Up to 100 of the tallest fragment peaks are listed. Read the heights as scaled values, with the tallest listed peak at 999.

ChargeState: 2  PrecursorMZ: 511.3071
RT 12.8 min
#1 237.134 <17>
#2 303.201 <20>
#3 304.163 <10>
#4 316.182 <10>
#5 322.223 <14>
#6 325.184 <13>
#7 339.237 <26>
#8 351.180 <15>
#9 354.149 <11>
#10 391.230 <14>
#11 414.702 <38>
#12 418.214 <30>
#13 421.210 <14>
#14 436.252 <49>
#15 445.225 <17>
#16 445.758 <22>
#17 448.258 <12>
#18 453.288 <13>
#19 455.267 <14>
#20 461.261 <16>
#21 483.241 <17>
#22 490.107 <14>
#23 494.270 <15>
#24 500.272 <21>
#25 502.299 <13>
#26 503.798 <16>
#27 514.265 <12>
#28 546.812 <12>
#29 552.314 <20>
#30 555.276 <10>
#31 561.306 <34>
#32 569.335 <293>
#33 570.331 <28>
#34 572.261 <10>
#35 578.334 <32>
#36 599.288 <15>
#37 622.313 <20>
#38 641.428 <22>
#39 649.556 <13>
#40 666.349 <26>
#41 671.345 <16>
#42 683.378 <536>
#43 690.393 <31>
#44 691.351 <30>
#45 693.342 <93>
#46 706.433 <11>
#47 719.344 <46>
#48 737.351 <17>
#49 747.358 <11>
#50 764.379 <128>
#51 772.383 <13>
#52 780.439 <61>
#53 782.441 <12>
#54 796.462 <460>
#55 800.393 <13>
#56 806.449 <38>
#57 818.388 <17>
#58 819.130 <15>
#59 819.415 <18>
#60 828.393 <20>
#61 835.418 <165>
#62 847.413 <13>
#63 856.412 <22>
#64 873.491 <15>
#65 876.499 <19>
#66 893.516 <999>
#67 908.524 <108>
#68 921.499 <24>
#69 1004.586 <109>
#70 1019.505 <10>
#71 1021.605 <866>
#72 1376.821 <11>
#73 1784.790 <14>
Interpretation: KPINPRPSL, 99%
Mods: none
Precursor mass error: -8.2 ppm
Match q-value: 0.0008
Source protein: Proteoglycan 4 (PRG4, Q92954)
Location: 256-264
Protein's organism: Homo sapiens
Neutral mass: 1020.600 Da
Stretches of unproven order: P5-R6, P7-S8
Ion assignments: 316.182 is y3; 325.184 is int PIN; 339.237 is b3; 436.252 is b4-NH3; 445.758 is b8 2+; 455.267 is y4-NH3; 502.299 is parent-H2O 2+; 552.314 is y5-NH3; 569.335 is y5; 570.331 is y5 iso1; 578.334 is int PINPR; 666.349 is y6-NH3; 683.378 is y6; 706.433 is b6; 796.462 is y7; 873.491 is b8-NH3; 876.499 is y8-NH3; 893.516 is y8; 1021.605 is parent

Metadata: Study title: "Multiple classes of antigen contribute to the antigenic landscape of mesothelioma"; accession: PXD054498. Sample source (organism): Homo sapiens. Sample details: material: pleural effusion cells; clinical group: epithelioid malignant pleural mesothelioma; extract: HLA class I peptides (W6/32 immunoprecipitation). No protease was added before measurement. Instrument = Bruker Daltonics timsTOF series.